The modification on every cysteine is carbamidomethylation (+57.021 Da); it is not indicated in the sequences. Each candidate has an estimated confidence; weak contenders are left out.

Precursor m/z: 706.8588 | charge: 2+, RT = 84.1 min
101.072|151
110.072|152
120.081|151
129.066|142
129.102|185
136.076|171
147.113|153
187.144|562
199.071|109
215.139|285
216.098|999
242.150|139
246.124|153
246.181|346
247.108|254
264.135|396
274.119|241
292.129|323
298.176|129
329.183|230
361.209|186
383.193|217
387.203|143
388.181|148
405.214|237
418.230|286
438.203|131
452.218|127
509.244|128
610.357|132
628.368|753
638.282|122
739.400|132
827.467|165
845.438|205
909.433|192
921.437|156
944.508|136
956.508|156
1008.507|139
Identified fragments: 264.135: a2, 292.129: b2, 274.119: b2-H2O, 405.214: b3, 845.438: y9-CH4SO, 909.433: y9, 129.102: y1-H2O, 136.076: imm. Y, 147.113: y1, 101.072: a1, 387.203: b3-H2O, 1008.507: y10, 944.508: y10-CH4SO, 438.203: y4, 509.244: y5, 638.282: y6
Peptide candidates:
1. QYIVTAVEASM[+15.9949]GK (prob. 0.99)
Elemental formula: C61H101N15O21S; Calculated mass: 1411.7017 Da; Mass error: +0.9 ppm; Explained intensity: 33%; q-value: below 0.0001; Protein: Uncharacterized transporter slc-17.2 (C38C10.2, Q03567); Protein positions: 242-254; Stretches of unproven order: Q1-Y2, T5-V7, S10-G12

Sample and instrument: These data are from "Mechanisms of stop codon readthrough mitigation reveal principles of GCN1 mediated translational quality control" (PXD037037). Species in the dataset: Caenorhabditis elegans and Homo sapiens. Digestion: trypsin. Acquired on Q Exactive HF with HCD.